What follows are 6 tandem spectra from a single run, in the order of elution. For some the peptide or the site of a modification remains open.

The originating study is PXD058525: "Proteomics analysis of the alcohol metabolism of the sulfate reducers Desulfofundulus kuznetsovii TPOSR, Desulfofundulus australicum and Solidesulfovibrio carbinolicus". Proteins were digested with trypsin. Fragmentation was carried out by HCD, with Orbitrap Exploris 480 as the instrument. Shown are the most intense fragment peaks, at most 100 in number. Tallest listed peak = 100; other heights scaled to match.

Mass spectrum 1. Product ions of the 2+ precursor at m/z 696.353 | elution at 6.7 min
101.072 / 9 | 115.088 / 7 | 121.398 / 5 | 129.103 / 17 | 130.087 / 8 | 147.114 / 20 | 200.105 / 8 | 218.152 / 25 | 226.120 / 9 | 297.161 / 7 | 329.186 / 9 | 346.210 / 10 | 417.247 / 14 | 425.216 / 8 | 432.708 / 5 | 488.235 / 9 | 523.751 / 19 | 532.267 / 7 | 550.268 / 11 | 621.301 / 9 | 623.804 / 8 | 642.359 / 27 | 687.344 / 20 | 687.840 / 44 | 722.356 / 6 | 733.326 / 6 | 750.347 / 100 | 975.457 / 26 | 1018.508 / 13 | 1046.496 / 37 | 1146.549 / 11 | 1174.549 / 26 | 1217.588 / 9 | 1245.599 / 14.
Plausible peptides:
1) VEQYDRGTPQAK (prob. 0.30)
Measured neutral mass: 1390.691 Da
Peak labels:
mz,ion
101.072,immonium Q
129.103,y1-H2O
130.087,y1-NH3
147.114,y1
200.105,internal QA
218.152,y2
226.120,internal PQ
329.186,a3
346.210,y3
523.751,b9^2
687.344,precursor-H2O^2
687.840,precursor-NH3^2
1018.508,y9-NH3
1046.496,b9
1146.549,y10-NH3
1174.549,b10
1245.599,b11

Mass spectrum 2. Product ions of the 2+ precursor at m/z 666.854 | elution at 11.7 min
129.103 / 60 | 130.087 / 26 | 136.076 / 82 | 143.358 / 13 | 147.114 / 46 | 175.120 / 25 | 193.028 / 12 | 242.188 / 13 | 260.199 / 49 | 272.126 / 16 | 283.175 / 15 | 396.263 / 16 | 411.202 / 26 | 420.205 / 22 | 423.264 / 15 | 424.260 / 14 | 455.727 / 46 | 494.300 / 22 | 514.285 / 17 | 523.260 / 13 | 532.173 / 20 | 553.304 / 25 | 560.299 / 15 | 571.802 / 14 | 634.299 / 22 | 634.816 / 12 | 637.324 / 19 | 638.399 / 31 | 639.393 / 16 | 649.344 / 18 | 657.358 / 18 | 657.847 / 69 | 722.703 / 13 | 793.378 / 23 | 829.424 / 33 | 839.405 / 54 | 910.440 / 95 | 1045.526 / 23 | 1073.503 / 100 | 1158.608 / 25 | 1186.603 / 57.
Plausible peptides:
1) RPSGAGPSEAYLK (prob. 0.85)
Measured neutral mass: 1331.693 Da
Peak labels:
mz,ion
129.103,y1-H2O
130.087,y1-NH3
136.076,immonium Y
147.114,y1
242.188,y2-H2O
260.199,y2
411.202,b9-H2O^2
420.205,b9^2
423.264,y3
455.727,b10^2
494.300,y4
657.847,precursor-H2O^2
839.405,b9
910.440,b10
1073.503,b11
1186.603,b12

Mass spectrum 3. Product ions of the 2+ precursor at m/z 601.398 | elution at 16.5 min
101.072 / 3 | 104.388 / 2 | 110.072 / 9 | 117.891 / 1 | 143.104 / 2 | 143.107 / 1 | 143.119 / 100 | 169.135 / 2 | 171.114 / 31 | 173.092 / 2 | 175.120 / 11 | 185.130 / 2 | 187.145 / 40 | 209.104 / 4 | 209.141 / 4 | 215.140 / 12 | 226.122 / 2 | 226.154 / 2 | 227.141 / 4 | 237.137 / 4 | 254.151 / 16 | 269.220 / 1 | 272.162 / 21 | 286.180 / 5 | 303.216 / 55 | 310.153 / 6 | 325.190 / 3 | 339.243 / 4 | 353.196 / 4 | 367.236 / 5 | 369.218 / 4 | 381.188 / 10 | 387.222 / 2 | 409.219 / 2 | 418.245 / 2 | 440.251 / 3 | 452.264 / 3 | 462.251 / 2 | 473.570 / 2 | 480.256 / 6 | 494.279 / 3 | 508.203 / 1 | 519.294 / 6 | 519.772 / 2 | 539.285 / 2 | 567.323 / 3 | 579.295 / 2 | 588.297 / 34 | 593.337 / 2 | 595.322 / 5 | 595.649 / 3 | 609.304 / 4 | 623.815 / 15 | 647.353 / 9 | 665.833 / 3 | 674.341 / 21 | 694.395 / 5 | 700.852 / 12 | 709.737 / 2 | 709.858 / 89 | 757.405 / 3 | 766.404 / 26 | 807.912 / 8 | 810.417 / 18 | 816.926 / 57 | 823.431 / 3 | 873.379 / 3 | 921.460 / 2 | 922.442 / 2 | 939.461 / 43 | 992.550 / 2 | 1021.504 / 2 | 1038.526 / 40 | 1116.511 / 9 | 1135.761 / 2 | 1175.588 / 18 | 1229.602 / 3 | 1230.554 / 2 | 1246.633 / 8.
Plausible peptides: not identified
Measured neutral mass: 1200.781 Da

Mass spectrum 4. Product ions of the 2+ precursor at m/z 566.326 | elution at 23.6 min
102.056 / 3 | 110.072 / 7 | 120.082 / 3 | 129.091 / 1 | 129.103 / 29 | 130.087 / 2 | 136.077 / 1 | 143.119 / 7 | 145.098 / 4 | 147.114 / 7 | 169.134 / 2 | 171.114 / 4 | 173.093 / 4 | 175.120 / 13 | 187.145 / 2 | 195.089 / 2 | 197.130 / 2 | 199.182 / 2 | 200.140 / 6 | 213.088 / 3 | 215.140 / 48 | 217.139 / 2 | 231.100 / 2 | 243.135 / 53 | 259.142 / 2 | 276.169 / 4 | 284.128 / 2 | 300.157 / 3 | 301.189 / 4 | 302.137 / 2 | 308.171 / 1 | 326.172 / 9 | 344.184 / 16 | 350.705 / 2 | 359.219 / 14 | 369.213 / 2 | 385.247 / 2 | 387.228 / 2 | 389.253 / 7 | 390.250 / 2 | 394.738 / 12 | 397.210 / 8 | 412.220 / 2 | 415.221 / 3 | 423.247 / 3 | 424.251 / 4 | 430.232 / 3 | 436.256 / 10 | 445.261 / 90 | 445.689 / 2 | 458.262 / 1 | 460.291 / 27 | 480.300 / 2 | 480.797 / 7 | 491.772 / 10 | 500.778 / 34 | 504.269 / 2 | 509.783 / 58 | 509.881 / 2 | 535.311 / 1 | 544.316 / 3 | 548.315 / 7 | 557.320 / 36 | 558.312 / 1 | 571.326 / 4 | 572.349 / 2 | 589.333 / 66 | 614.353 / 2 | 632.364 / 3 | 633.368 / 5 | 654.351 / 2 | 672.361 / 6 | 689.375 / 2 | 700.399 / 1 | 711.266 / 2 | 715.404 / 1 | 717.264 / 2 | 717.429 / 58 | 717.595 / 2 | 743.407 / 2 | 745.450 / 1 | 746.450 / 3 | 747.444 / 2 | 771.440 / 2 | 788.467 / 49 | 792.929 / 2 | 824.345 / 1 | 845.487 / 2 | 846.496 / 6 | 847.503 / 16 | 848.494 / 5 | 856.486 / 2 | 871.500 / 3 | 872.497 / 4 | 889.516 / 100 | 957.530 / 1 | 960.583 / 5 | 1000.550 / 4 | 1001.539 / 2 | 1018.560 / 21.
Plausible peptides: no reliable match
Measured neutral mass: 1130.637 Da

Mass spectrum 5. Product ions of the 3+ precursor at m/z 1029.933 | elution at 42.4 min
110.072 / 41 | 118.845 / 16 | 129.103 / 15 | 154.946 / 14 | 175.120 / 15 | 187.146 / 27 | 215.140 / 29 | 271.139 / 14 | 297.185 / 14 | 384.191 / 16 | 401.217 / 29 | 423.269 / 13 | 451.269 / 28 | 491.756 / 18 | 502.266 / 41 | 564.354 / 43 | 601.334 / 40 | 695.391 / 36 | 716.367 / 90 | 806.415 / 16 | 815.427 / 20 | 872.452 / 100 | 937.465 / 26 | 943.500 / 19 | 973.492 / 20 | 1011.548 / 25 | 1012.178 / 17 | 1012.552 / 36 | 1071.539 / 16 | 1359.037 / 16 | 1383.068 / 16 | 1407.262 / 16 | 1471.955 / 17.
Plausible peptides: no reliable match
Measured neutral mass: 3086.777 Da

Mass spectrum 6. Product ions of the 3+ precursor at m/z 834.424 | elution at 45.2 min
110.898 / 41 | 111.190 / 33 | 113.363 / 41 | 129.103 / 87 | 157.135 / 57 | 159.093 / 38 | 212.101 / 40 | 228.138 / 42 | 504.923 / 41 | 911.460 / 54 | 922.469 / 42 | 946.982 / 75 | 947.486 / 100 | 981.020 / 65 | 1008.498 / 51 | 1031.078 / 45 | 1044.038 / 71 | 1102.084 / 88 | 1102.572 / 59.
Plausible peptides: no confident match
Measured neutral mass: 2500.250 Da